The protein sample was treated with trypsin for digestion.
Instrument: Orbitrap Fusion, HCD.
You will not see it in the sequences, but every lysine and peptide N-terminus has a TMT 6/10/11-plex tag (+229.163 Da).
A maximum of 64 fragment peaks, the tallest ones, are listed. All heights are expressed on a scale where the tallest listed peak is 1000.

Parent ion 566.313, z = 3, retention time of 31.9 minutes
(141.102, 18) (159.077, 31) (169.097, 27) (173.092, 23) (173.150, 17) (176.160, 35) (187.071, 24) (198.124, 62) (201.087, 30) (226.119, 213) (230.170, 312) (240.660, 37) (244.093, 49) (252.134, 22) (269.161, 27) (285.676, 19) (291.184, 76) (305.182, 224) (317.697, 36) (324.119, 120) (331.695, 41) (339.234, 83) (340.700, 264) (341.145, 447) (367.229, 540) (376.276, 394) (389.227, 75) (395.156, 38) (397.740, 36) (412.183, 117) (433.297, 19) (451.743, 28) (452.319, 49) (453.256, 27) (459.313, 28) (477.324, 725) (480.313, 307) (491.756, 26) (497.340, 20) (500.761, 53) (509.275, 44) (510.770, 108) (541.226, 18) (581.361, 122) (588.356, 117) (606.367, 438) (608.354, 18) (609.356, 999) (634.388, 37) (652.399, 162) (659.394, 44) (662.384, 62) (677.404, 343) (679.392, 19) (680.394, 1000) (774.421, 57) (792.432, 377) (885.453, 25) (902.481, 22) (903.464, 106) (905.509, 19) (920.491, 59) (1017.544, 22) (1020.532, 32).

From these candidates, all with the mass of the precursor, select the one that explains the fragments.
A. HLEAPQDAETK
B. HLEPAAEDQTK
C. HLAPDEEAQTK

A

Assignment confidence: very strong
Ion assignments: y1 +K 376.276; y2 +T 477.324; y3 +E 606.367; y4 +A 677.404; y5 +D 792.432; y6 +Q 920.491; y7 +P 1017.544; y7++ 509.275; b1 +H 367.229; b2 +L 480.313; b2++ 240.660; b3 +E 609.356; b3++ 305.182; b4 +A 680.394; b4++ 340.700; b5++ +P 389.227; b6 +Q 905.509; b6++ 453.256; b7 +D 1020.532; b7++ 510.770; y2-H2O 459.313; y3-H2O 588.356; y4-H2O 659.394; y5-H2O 774.421; y6-H2O 902.481; y6-NH3 903.464; y6-H2O++ 451.743; y7-NH3++ 500.761; b4-H2O 662.384; b4-H2O++ 331.695; a1 339.234; a2 452.319; a3 581.361; a4 652.399; internal AP-CO 141.102; internal DA-CO 159.077; internal AP 169.097; internal EA-CO 173.092; internal DA 187.071; internal PQ-CO 198.124; internal EA 201.087; internal PQ 226.119; internal QD 244.093; internal PQD 341.145; internal APQD 412.183; internal PQDAE 541.226; intact tag 230.170